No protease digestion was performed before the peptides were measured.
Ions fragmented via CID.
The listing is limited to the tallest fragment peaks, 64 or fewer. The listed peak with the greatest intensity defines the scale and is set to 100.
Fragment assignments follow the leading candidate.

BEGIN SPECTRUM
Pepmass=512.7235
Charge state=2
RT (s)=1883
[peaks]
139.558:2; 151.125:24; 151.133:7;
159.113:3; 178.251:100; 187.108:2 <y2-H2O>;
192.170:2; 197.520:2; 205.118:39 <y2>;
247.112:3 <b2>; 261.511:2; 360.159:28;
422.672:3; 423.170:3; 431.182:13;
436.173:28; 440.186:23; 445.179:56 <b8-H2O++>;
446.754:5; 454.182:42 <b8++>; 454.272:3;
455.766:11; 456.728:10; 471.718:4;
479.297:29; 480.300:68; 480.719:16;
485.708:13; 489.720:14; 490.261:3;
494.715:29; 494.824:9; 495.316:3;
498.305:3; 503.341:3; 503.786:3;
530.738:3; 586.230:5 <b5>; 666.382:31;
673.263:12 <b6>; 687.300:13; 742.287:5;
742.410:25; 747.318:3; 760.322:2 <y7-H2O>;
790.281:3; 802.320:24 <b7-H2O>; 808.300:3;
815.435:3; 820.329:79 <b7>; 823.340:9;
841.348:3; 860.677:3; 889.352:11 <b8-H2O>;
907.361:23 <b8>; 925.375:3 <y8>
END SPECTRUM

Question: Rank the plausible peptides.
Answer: {"VM[Oxidation]HDSSFSV": 0.99}

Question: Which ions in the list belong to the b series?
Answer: b2, b5, b6, b7 and b8.

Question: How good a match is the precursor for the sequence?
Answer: m/z (calc) = 512.7238; error = -0.7 ppm.